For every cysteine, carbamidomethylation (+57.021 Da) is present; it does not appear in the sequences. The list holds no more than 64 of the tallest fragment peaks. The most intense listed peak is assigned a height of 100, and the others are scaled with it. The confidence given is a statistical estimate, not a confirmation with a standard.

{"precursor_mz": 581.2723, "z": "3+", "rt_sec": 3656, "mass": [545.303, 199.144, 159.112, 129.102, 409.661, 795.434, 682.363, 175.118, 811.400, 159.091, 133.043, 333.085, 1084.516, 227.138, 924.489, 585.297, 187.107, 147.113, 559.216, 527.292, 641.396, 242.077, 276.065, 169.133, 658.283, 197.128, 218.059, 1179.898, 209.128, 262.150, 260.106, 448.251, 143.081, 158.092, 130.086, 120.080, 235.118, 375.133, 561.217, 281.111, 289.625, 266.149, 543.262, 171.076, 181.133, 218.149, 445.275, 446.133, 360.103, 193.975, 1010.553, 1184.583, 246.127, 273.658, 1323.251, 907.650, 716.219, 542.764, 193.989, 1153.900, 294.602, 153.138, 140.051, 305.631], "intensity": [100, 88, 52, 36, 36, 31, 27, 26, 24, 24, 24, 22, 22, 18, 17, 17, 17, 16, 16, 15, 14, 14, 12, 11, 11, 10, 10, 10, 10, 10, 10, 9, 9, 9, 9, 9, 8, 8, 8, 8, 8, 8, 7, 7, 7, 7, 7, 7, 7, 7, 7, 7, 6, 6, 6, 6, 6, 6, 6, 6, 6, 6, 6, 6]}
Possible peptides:
1) (+26)-LSGCDVCLEHPSVSR (confidence 90%)
Theoretical neutral mass: 1740.7923 Da; Error: +1.6 ppm; Explained intensity: 60%; Protein match: Kanadaptin (SLC4A1AP, Q9BWU0); Organism: Homo sapiens; Measured neutral mass: 1740.795 Da; Order not shown by the fragments: L1-S2, G3-D5, S12-V13
Labelled peaks:
* 175.12 = y(1)
* 262.15 = y(2)
* 448.25 = y(4)
* 545.30 = y(5)
* 682.36 = y(6)
* 811.40 = y(7)
* 924.49 = y(8)
* 1084.52 = y(9)
* 542.76 = y(9) 2+
* 227.14 = b(2)
* 559.22 = b(5)
* 658.28 = b(6)
* 158.09 = y(1)-NH3
* 527.29 = y(5)-H2O
* 209.13 = b(2)-H2O
* 266.15 = b(3)-H2O
* 199.14 = a(2)
* 159.11 = int(SV-CO)
* 187.11 = int(SV)
* 218.06 = int(GC)
* 235.12 = int(HP)
* 260.11 = int(VC)
* 276.07 = int(CD)
* 333.09 = int(GCD)
* 375.13 = int(CDV)
* 133.04 = immonium C(cam)
* 543.26 = y(9) 2+ M+1

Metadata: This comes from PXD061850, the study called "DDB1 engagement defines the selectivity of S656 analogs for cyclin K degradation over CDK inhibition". organism=Homo sapiens. Conditions of this sample: strain: OCI-AML5; material: cells. Digestion protease: trypsin. Instrument and fragmentation method: Q Exactive HF, HCD.